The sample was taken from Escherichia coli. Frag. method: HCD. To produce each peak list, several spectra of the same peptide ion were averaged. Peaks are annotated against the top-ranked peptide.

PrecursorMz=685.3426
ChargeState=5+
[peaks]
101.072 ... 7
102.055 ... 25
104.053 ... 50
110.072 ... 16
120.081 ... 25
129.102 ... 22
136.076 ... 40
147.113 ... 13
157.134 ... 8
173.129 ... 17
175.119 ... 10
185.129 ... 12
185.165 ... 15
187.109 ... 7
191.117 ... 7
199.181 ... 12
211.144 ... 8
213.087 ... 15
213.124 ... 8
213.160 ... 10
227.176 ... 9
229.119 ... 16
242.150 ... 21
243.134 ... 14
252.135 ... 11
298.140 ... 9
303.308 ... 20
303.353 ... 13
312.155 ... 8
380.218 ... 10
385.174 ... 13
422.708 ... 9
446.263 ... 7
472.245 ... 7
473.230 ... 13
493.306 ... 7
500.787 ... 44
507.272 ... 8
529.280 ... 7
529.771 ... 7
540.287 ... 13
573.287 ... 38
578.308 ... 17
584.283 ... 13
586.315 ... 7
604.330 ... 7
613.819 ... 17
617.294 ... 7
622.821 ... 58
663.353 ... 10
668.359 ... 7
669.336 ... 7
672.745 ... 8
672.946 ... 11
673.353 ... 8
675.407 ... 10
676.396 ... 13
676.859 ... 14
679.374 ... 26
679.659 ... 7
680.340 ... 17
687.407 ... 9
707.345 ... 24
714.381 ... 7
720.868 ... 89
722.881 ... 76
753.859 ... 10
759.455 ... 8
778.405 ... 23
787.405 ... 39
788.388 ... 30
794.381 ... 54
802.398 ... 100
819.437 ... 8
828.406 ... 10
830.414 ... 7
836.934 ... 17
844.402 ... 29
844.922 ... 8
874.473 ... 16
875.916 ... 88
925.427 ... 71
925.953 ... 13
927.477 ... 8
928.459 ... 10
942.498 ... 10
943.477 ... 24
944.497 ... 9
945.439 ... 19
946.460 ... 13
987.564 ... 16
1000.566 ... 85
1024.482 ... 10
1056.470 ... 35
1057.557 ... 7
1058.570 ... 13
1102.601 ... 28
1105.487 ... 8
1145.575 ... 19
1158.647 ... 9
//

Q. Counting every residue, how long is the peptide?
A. It has 29 residues.

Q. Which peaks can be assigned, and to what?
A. Q immonium = 101.072, E immonium = 102.055, M immonium = 104.053, H immonium = 110.072, F immonium = 120.081, Y immonium = 136.076, y1 = 175.119, internal IV-CO = 185.165, internal VS = 187.109, internal PI = 211.144, internal IV = 213.160, internal VE = 229.119, internal IE = 243.134, y7++ = 422.708, y8++ = 473.230, y4 = 507.272, y9++ = 529.771, b9++ = 540.287, y10++ = 573.287, y5 = 578.308, b14+++ = 584.283, b10++ = 613.819, b15+++ = 617.294, y11++ = 622.821, b11++ = 663.353, y12++ = 679.374, y6 = 707.345, y13-NH3++ = 714.381, b12++ = 720.868, y13++ = 722.881, y14-H2O++ = 778.405, y14++ = 787.405, b13++ = 802.398, y15-NH3++ = 828.406, y15++ = 836.934, y7 = 844.402, b14++ = 875.916, b8 = 942.498, y8 = 945.439, b17-H2O++ = 1024.482, y10 = 1145.575

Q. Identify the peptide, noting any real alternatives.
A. FREPIEGIHFVDYM(+15.99)VESIVSLTHEAFGQR
Match confidence: 99%

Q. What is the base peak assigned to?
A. Identity of m/z 802.398: b13++ - the first 13 residues (FREPIEGIHFVDY), charge 2+.

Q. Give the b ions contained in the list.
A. b8, b9, b10, b11, b12, b13, b14 and b15.

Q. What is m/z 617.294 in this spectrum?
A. The peak at m/z 617.294 is b15+++: the first 15 residues (FREPIEGIHFVDYMV), charge 3+.